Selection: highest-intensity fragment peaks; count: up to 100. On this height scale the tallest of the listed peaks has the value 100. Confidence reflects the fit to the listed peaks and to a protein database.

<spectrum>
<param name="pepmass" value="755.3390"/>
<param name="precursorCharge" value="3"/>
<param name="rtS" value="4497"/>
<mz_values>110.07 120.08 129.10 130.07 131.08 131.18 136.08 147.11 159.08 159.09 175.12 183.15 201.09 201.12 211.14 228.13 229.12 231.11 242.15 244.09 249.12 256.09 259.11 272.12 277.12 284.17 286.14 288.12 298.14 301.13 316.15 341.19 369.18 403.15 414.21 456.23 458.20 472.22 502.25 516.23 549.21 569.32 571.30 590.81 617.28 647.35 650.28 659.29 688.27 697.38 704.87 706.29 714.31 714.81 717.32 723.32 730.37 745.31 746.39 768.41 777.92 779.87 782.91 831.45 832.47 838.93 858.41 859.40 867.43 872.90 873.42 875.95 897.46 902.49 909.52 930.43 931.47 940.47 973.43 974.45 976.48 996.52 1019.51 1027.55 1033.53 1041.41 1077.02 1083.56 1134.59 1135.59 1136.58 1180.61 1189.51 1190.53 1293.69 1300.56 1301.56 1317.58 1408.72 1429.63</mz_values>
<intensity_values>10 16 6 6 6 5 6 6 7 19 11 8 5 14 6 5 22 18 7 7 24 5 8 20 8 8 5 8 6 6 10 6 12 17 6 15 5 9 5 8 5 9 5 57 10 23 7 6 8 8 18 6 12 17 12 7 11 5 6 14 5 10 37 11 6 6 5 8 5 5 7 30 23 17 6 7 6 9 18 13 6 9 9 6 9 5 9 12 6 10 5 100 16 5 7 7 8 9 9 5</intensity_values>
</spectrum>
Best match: EFENWLQQSENELDSMHK (confident)
Formula: C97H142N26O35S | Calculated mass: 2262.9852 Da | Explained intensity: 25% | Bond coverage: 13 of 17 | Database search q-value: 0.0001 | Protein: Microtubule-actin cross-linking factor 1, isoforms 1/2/3/4 (Macf1, Q9QXZ0) | Protein's organism: Mus musculus | Stretches of unproven order: E1-F2, E3-N4, S9-E10, S15-M16
Labelled peaks: 110.07 [Imm-H], 120.08 [Imm-F], 129.10 [y_1-H2O], 147.11 [y_1], 159.09 [Imm-W], 249.12 [a_2], 259.11 [b_2-H2O], 277.12 [b_2], 284.17 [y_2], 414.21 [internal-NWL], 502.25 [y_4], 617.28 [y_5], 650.28 [y_11-H2O 2+], 659.29 [y_11 2+], 688.27 [b_5-H2O], 706.29 [b_5], 714.31 [y_12-H2O 2+], 714.81 [y_12-NH3 2+], 723.32 [y_12 2+], 730.37 [y_6], 779.87 [y_13 2+], 859.40 [y_7], 872.90 [y_14 2+], 973.43 [y_8], 1189.51 [y_10], 1300.56 [y_11-NH3], 1301.56 [y_11-NH3 isotope], 1317.58 [y_11]
Apparently also in the isolation window: IDSAEWGVDLPSVEAQLGSHR/3 at m/z 756.04, with 175.12 [y_1], 229.12 [b_2], 316.15 [b_3], 456.23 [y_4], 516.23 [b_5], 569.32 [y_5], 768.41 [y_7], 858.41 [b_8], 897.46 [y_8], 996.52 [y_9], 1083.56 [y_10], 1180.61 [y_11], 1408.72 [y_13]

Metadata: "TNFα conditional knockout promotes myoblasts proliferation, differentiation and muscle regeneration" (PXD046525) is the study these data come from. This sample is of Mus musculus origin. Experimental condition: material: primary myoblasts; genotype: floxed control (Tnf flox); time: 2 days differentiation; extract: nuclear protein fraction. The proteins underwent trypsin digestion. Peptides were fragmented with HCD and the spectra were recorded on Orbitrap Exploris 480.